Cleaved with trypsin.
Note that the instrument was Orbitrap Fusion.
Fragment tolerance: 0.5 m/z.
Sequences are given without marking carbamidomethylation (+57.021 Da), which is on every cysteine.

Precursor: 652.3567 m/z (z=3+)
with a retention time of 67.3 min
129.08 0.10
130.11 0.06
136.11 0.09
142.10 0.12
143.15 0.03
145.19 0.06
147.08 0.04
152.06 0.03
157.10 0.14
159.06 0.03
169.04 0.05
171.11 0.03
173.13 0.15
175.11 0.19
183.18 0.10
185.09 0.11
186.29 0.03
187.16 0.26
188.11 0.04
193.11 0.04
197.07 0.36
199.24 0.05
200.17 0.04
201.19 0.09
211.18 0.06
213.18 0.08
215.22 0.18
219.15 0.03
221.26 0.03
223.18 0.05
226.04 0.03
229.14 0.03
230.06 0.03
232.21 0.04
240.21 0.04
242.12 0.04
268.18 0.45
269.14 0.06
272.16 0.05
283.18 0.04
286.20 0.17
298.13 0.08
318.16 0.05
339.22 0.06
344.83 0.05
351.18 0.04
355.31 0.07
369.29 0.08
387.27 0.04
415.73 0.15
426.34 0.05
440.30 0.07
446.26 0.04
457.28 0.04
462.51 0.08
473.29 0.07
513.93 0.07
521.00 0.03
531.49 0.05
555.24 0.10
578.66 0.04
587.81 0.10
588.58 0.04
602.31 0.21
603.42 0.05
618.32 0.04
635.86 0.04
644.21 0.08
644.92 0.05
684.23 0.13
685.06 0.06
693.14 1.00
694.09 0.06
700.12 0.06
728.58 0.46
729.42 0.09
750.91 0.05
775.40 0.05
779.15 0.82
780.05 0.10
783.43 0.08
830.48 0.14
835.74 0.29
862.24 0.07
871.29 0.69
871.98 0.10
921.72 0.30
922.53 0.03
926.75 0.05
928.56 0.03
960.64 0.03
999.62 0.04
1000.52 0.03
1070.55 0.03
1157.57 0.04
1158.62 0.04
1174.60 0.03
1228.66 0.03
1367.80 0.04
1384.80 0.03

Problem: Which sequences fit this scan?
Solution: ITALTAPLSAADIDEAARR
ID confidence: 0.99
Other possibilities: none

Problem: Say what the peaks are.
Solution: y_1-H2O 157.10; y_1 175.11; a_2 187.16; b_2-H2O 197.07; b_2 215.22; b_3-H2O 268.18; b_3 286.20; y_7^2 415.73; y_13^3 462.51; y_4 473.29; y_11^2 587.81; y_5 602.31; y_5 M+1 603.42; y_12^2 644.21; y_13^2 693.14; y_14^2 728.58; y_15^2 779.15; y_7 830.48; y_16^2 835.74; y_17^2 871.29; y_18^2 921.72; y_10-NH3 1070.55; y_11 1174.60; y_13 1384.80

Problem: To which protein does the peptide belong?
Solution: L-threonine dehydratase (ilvA, I7FDH8), residues 11 to 29.

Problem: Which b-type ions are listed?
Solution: b2 and b3.

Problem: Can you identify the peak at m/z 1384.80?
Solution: The identity of the m/z 1384.80 peak is y_13: the last 13 residues (PLSAADIDEAARR), charge 1+.

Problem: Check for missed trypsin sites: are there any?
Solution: 1; cleavage was missed after R18.